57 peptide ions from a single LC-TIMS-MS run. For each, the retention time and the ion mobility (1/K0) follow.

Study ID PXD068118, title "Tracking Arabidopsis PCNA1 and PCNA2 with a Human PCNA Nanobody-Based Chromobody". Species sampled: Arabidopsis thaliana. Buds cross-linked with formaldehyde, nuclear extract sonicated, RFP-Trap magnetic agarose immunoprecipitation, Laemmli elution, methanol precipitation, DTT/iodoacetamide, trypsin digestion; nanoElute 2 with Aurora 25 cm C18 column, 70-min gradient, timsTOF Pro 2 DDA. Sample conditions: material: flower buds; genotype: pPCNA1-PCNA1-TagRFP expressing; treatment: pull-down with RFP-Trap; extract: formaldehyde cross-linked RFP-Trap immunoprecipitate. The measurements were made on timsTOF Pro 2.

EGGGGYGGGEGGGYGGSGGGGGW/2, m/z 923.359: 26.6 min, 1/K0 1.053
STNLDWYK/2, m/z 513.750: 30.7 min, 1/K0 0.839
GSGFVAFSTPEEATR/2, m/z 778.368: 43.5 min, 1/K0 1.012
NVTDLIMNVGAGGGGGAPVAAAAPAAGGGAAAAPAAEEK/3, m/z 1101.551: 62.9 min, 1/K0 1.068
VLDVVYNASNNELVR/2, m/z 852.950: 48.5 min, 1/K0 1.071
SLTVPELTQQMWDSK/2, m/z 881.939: 65.8 min, 1/K0 1.121
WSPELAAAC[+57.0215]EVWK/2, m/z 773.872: 60.6 min, 1/K0 1.024
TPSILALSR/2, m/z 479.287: 43.5 min, 1/K0 0.838
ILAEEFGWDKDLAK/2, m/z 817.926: 53.2 min, 1/K0 1.144
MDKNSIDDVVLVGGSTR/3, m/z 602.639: 41.5 min, 1/K0 0.836
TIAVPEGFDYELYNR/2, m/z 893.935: 60.9 min, 1/K0 1.094
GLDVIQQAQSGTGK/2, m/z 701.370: 28.5 min, 1/K0 0.976
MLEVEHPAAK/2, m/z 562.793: 16.1 min, 1/K0 0.895
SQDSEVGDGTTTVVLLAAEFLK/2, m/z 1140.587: 79.8 min, 1/K0 1.223
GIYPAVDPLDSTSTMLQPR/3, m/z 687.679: 66.8 min, 1/K0 0.999
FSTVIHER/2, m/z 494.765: 17.0 min, 1/K0 0.864
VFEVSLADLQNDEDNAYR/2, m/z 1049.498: 62.6 min, 1/K0 1.187
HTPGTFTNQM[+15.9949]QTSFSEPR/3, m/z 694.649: 21.6 min, 1/K0 0.907
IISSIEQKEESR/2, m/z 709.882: 14.7 min, 1/K0 1.033
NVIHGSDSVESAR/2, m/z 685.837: 12.8 min, 1/K0 0.959
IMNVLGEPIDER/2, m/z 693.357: 48.6 min, 1/K0 0.995
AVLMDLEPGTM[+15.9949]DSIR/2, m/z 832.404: 53.2 min, 1/K0 1.072
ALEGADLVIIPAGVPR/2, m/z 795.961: 67.9 min, 1/K0 1.039
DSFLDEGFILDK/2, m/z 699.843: 69.0 min, 1/K0 0.985
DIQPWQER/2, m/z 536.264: 24.7 min, 1/K0 0.841
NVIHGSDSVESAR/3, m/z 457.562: 12.8 min, 1/K0 0.792
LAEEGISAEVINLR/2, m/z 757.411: 54.8 min, 1/K0 1.029
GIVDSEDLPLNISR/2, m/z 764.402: 56.5 min, 1/K0 1.016
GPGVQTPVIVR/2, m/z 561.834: 32.2 min, 1/K0 0.867
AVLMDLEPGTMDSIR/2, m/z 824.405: 62.0 min, 1/K0 1.076
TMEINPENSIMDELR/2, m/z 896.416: 64.3 min, 1/K0 1.085
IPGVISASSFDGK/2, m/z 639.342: 42.3 min, 1/K0 0.942
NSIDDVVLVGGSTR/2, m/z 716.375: 43.0 min, 1/K0 0.982
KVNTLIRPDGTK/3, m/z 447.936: 14.4 min, 1/K0 0.790
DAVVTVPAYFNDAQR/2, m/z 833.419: 51.5 min, 1/K0 1.064
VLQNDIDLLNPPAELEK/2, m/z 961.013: 64.8 min, 1/K0 1.157
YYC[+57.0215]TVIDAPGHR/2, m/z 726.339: 23.1 min, 1/K0 1.032
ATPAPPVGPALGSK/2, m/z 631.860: 29.1 min, 1/K0 0.931
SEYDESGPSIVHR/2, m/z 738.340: 17.4 min, 1/K0 0.982
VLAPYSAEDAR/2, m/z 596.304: 21.4 min, 1/K0 0.948
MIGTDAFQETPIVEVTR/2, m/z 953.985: 63.7 min, 1/K0 1.132
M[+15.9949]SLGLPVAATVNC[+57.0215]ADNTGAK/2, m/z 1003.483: 47.0 min, 1/K0 1.170
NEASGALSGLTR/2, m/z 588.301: 26.8 min, 1/K0 0.890
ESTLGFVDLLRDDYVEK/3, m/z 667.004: 70.3 min, 1/K0 0.852
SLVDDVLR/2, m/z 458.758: 47.1 min, 1/K0 0.845
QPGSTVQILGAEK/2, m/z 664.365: 30.2 min, 1/K0 0.946
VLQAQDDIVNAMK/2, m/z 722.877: 42.1 min, 1/K0 1.008
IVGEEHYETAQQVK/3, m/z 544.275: 14.5 min, 1/K0 0.814
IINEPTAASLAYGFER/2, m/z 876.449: 56.4 min, 1/K0 1.094
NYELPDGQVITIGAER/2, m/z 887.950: 56.1 min, 1/K0 1.095
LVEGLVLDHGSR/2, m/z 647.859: 32.3 min, 1/K0 1.015
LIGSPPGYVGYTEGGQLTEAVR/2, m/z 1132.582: 54.0 min, 1/K0 1.221
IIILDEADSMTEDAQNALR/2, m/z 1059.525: 69.6 min, 1/K0 1.205
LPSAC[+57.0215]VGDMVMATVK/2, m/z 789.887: 58.6 min, 1/K0 1.065
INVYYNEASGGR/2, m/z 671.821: 21.7 min, 1/K0 0.956
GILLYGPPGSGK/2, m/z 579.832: 42.9 min, 1/K0 0.905
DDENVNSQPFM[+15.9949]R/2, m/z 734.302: 17.4 min, 1/K0 0.966